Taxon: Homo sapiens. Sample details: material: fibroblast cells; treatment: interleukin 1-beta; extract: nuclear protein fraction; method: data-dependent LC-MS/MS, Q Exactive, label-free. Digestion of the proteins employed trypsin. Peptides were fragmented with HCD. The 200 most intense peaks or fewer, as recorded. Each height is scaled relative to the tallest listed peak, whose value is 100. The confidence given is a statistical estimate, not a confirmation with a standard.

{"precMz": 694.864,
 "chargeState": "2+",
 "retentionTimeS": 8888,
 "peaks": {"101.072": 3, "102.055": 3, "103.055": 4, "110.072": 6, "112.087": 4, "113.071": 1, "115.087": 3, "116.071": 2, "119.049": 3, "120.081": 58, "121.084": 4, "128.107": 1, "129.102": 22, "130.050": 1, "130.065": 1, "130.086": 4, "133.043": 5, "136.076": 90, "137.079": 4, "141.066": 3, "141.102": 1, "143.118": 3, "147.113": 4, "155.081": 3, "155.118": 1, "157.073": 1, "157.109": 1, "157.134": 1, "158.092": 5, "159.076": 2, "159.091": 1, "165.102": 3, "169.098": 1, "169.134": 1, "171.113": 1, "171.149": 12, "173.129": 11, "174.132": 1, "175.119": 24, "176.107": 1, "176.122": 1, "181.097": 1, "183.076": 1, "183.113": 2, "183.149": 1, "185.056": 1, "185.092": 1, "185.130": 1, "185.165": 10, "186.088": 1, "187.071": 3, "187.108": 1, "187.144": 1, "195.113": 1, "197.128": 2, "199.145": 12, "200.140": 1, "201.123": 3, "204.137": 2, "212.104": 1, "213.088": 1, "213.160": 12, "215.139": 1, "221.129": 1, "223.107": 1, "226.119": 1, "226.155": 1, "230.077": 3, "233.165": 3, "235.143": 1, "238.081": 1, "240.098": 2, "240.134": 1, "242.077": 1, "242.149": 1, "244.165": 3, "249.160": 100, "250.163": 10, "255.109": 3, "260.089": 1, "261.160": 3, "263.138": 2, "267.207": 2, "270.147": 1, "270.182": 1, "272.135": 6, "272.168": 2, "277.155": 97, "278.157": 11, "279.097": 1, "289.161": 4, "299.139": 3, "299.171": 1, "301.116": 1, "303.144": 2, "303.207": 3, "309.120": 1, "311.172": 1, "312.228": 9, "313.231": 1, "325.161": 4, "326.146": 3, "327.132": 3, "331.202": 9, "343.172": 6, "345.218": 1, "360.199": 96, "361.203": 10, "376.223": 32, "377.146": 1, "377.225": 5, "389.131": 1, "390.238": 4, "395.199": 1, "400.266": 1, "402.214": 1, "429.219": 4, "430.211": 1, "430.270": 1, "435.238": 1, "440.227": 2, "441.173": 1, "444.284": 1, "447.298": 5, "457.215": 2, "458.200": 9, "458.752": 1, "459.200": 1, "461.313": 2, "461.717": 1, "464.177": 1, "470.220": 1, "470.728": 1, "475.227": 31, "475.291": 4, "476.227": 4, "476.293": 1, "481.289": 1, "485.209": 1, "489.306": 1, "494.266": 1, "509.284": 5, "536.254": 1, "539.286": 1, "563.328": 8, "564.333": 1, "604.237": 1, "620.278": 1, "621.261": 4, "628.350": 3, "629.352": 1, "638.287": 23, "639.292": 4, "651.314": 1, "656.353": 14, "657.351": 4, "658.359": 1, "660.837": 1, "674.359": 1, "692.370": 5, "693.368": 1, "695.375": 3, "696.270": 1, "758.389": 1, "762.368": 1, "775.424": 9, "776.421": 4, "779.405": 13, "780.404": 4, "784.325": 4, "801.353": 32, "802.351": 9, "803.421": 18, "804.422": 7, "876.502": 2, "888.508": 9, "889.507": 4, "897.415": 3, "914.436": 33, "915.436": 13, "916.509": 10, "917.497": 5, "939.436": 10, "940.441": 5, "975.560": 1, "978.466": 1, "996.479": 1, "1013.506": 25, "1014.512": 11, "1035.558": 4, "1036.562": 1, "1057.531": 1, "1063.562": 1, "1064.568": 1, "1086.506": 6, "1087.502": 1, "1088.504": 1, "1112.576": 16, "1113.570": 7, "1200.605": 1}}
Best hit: YLVVLYYN(deam)ANR
Confidence: 99%
Lower-ranked matches: none
Formula: C66H97N15O18
Calculated monoisotopic mass: 1387.7136 Da
Intensity explained: 65%
Backbone bonds with an ion: 9 of 10
From protein: Splicing factor 3B subunit 6 (SF3B6, Q9Y3B4)
Position in protein: 86-96
Protein's organism: Homo sapiens
Neutral mass: 1387.713 Da
Residues the ladder does not order: Y1-L2
Ion assignments:
- 175.119: y1
- 289.161: y2
- 360.199: y3
- 475.227: y4
- 638.287: y5
- 801.353: y6
- 914.436: y7
- 1013.506: y8
- 1112.576: y9
- 277.155: b2
- 376.223: b3
- 475.291: b4
- 157.109: y1-H2O
- 158.092: y1-NH3
- 272.135: y2-NH3
- 343.172: y3-NH3
- 457.215: y4-H2O
- 458.200: y4-NH3
- 621.261: y5-NH3
- 784.325: y6-NH3
- 897.415: y7-NH3
- 996.479: y8-NH3
- 249.160: a2
- 447.298: a4
- 159.076: int N(deam)A-CO
- 171.149: int VV-CO
- 185.165: int LV-CO
- 186.088: int AN
- 187.071: int N(deam)A
- 199.145: int VV
- 213.160: int LV
- 279.097: int YN(deam)
- 299.139: int YY-CO
- 301.116: int N(deam)AN
- 312.228: int LVV
- 327.132: int YY
- 464.177: int YN(deam)AN
- 539.286: int VLYY
- 112.087: imm R-NH3
- 136.076: imm Y
- 137.079: imm Y 13C
- 176.122: y1 13C
- 250.163: a2 13C
- 278.157: b2 13C
- 313.231: int LVV 13C
- 361.203: y3 13C
- 377.225: b3 13C
- 459.200: y4-NH3 13C
- 476.227: y4 13C
- 476.293: b4 13C
- 639.292: y5 13C
- 802.351: y6 13C
- 915.436: y7 13C
- 1014.512: y8 13C
- 1113.570: y9 13C